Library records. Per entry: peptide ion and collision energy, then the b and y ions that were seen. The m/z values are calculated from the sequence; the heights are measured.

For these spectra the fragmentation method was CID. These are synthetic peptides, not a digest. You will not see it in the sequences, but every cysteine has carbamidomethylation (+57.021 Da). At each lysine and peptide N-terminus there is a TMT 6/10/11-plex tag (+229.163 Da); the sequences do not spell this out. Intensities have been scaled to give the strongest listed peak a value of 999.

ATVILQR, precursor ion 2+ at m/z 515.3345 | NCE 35
175.12 200 y(1)
301.21 130 b(1)
303.18 30 y(2)
402.26 130 b(2)
416.26 50 y(3)
501.32 410 b(3)
529.35 80 y(4)
614.41 999 b(4)
628.41 130 y(5)
727.49 679 b(5)
729.46 360 y(6)
855.55 390 b(6)

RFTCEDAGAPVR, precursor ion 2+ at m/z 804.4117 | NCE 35
371.24 30 y(3)
386.27 30 b(1)
499.30 20 y(5)
519.75 40 b(6)(2+)
570.34 999 y(6)
583.78 20 b(8)(2+)
619.30 40 b(9)(2+)
667.82 40 b(10)(2+)
685.36 80 y(7)
717.36 80 b(11)(2+)
923.46 80 b(5)
974.44 10 y(9)
1038.49 869 b(6)
1075.48 30 y(10)
1109.52 20 b(7)
1166.55 20 b(8)
1222.55 90 y(11)
1237.58 90 b(9)
1433.70 70 b(11)

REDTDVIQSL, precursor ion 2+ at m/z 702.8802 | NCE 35
219.13 10 y(2)
347.19 30 y(3)
386.27 20 b(1)
423.71 440 b(5)(2+)
460.28 20 y(4)
473.25 180 b(6)(2+)
515.31 70 b(2)
529.79 220 b(7)(2+)
559.34 30 y(5)
593.82 999 b(8)(2+)
630.34 240 b(3)
637.33 370 b(9)(2+)
674.37 40 y(6)
731.39 20 b(4)
775.42 20 y(7)
846.42 260 b(5)
945.48 150 b(6)
1058.57 260 b(7)
1186.63 80 b(8)

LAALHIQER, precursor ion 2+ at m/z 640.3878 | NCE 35
304.16 40 y(2)
343.25 480 b(1)
368.24 460 b(5)(2+)
398.23 60 y(6)(2+)
414.29 430 b(2)
424.78 110 b(6)(2+)
432.22 130 y(3)
433.75 70 y(7)(2+)
469.26 20 y(8)(2+)
485.33 549 b(3)
488.81 360 b(7)(2+)
545.30 220 y(4)
553.33 240 b(8)(2+)
598.41 779 b(4)
682.36 480 y(5)
735.47 589 b(5)
795.45 310 y(6)
848.56 340 b(6)
866.48 529 y(7)
937.52 999 y(8)
976.61 120 b(7)
1105.66 400 b(8)

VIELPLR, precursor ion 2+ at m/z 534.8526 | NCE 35
175.12 190 y(1)
288.20 10 y(2)
329.24 230 b(1)
370.74 10 y(6)(2+)
385.26 80 y(3)
442.32 130 b(2)
498.34 999 y(4)
571.37 919 b(3)
627.38 100 y(5)
684.45 619 b(4)
740.47 390 y(6)
781.50 70 b(5)
894.59 320 b(6)

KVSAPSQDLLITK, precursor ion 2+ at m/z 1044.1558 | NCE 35
376.28 190 y(1)
477.32 450 y(2)
514.83 20 b(6)(2+)
578.86 20 b(7)(2+)
587.43 559 b(1)
590.41 320 y(3)
636.37 509 b(8)(2+)
657.90 10 y(10)(2+)
686.50 290 b(2)
692.91 440 b(9)(2+)
703.49 210 y(4)
749.46 370 b(10)(2+)
750.95 40 y(12)(2+)
773.53 270 b(3)
806.00 100 b(11)(2+)
816.58 999 y(5)
844.57 689 b(4)
856.52 30 b(12)(2+)
931.60 130 y(6)
941.62 30 b(5)
1028.65 50 b(6)
1059.66 30 y(7)
1146.69 30 y(8)
1156.71 100 b(7)
1243.75 679 y(9)
1271.74 919 b(8)
1314.78 140 y(10)
1384.82 190 b(9)
1401.82 350 y(11)
1497.90 340 b(10)
1500.88 300 y(12)
1610.99 360 b(11)
1712.04 110 b(12)

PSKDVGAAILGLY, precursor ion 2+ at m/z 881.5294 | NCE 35
465.27 10 y(4)
521.82 20 b(6)(2+)
557.34 90 b(7)(2+)
592.86 400 b(8)(2+)
649.39 669 y(6)
705.94 669 b(10)(2+)
734.45 999 b(11)(2+)
771.51 20 b(3)
777.45 190 y(8)
790.99 839 b(12)(2+)
886.54 80 b(4)
985.61 40 b(5)
1042.63 10 b(6)
1113.67 40 b(7)
1184.70 60 b(8)
1297.79 80 b(9)
1410.87 10 b(10)

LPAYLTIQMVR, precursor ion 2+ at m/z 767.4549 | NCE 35
343.25 290 b(1)
430.75 10 y(7)(2+)
511.34 30 b(3)
533.29 20 y(4)
596.33 10 y(10)(2+)
646.37 20 y(5)
674.41 50 b(4)
747.42 50 y(6)
787.49 40 b(5)
860.50 50 y(7)
888.54 40 b(6)
1001.62 20 b(7)
1023.57 40 y(8)
1094.60 30 y(9)
1129.68 30 b(8)
1191.66 999 y(10)
1260.72 20 b(9)
1359.79 30 b(10)

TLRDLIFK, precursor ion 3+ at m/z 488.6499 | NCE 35
188.64 15 y(1)(2+)
262.18 29 y(2)(2+)
300.71 162 b(3)(2+)
318.72 15 y(3)(2+)
331.22 44 b(1)
358.22 793 b(4)(2+)
375.26 44 y(4)(2+)
376.28 397 y(1)
414.76 162 b(5)(2+)
444.30 103 b(2)
471.30 250 b(6)(2+)
510.82 15 y(6)(2+)
523.34 999 y(2)
544.84 147 b(7)(2+)
567.37 44 y(7)(2+)
636.43 250 y(3)
715.43 44 b(4)
749.51 294 y(4)
828.51 29 b(5)
864.54 73 y(5)
941.60 29 b(6)

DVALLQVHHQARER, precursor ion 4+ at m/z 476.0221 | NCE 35
175.12 70 y(1)
230.63 70 y(3)(2+)
304.16 20 y(2)
311.83 90 y(7)(3+)
330.18 30 y(5)(2+)
345.20 90 b(1)
387.54 30 y(9)(3+)
398.71 220 y(6)(2+)
414.91 30 b(9)(3+)
425.23 280 y(10)(3+)
444.27 170 b(2)
457.60 120 b(10)(3+)
460.26 589 y(3)
462.93 340 y(11)(3+)
467.24 559 y(7)(2+)
486.61 30 y(12)(3+)
515.30 350 b(3)
516.78 490 y(8)(2+)
519.63 40 y(13)(3+)
531.30 70 y(4)
533.31 80 b(12)(3+)
553.33 130 b(8)(2+)
576.32 140 b(13)(3+)
580.81 999 y(9)(2+)
621.86 30 b(9)(2+)
628.39 729 b(4)
637.35 390 y(10)(2+)
659.36 20 y(5)
685.89 40 b(10)(2+)
693.89 100 y(11)(2+)
729.41 10 y(12)(2+)
741.47 100 b(5)
778.94 10 y(13)(2+)
796.42 20 y(6)
869.53 60 b(6)
968.60 20 b(7)

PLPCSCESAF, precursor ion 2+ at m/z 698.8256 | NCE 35
440.31 999 b(2)
537.36 394 b(3)
613.23 30 y(5)
784.42 91 b(5)
944.45 91 b(6)
957.34 515 y(8)
1073.50 121 b(7)
1160.53 91 b(8)
1231.56 30 b(9)